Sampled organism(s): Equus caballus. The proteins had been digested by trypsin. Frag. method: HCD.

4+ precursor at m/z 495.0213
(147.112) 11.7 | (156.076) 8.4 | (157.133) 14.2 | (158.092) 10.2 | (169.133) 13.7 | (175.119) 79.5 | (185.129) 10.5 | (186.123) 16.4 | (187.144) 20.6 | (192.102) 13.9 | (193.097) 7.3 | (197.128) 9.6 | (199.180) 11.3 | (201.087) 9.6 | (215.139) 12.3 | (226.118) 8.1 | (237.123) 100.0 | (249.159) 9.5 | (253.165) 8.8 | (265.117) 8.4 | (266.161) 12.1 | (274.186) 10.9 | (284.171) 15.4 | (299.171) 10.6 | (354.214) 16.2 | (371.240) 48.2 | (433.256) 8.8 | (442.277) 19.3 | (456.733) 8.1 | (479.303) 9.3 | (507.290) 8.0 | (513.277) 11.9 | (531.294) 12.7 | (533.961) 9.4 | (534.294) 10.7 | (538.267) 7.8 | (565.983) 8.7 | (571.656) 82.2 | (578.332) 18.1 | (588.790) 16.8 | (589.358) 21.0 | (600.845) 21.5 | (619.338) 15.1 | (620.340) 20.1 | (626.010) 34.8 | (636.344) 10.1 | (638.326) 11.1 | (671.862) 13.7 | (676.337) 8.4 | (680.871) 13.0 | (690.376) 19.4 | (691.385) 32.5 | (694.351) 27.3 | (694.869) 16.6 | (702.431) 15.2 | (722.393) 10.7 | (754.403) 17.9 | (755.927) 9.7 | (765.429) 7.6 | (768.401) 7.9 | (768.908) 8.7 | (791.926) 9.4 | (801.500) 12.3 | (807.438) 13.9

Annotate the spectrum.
{"a2": 237.123, "y14 3+": 571.656, "y1": 175.119, "y3": 371.240, "y15 3+": 626.010, "y10 2+": 600.845, "y4": 442.277, "b9 2+": 588.790, "b11 2+": 694.869, "y3 2+": 186.123, "y3-NH3": 354.214, "y6": 702.431, "int. PV-CO": 169.133, "y7": 801.500, "int. IRQD": 513.277, "b10 2+": 638.326, "y2": 274.186, "y12 2+": 722.393, "y13 3+ 13C": 534.294, "y1-NH3": 158.092, "int. PV": 197.128, "y13 3+": 533.961, "y13-NH3 2+": 791.926, "y8 2+": 479.303, "int. YIR": 433.256, "b12 2+ 13C": 768.908, "b2": 265.117, "b12 2+": 768.401}

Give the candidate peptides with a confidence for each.
TYIRQDNERVLFAPVR (99%)

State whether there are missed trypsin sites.
Cleavage was missed after R4 and R9, for a total of 2.

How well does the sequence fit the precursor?
Calculation gives m/z 495.0221, hence an error of -1.6 ppm.